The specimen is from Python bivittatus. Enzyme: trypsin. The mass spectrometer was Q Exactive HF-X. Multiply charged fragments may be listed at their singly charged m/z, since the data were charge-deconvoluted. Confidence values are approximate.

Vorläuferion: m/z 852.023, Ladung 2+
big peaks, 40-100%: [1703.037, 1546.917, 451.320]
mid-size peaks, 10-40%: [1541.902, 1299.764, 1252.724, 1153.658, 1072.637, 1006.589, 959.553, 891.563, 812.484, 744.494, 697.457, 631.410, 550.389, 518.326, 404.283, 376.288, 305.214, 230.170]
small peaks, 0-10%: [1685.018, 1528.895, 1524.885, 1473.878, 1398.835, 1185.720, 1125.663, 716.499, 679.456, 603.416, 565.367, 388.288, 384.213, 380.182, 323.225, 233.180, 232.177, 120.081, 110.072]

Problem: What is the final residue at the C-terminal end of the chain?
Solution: Lysine, symbol K.

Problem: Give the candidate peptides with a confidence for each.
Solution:
1) (tmtpro)-VNLLFDFVK(tmtpro) (confidence 99%)

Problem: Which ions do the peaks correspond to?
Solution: y1 at 451.320 | y2 at 550.389 | y3 at 697.457 | y4 at 812.484 | y5 at 959.553 | y6 at 1072.637 | y7 at 1185.720 | y8 at 1299.764 | b1 at 404.283 | b2 at 518.326 | b3 at 631.410 | b4 at 744.494 | b5 at 891.563 | b6 at 1006.589 | b7 at 1153.658 | b8 at 1252.724 | a1 at 376.288 | a3 at 603.416 | a4 at 716.499 | a7 at 1125.663 | precursor at 1703.037 | immonium F at 120.081 | cleaved tag at 305.214

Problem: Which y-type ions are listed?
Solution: y1, y2, y3, y4, y5, y6, y7 and y8.

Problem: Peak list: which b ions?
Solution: b1, b2, b3, b4, b5, b6, b7 and b8.

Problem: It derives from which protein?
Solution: Eukaryotic translation initiation factor 5 (EIF5, A0A9F2R0N8), residues 240 to 248.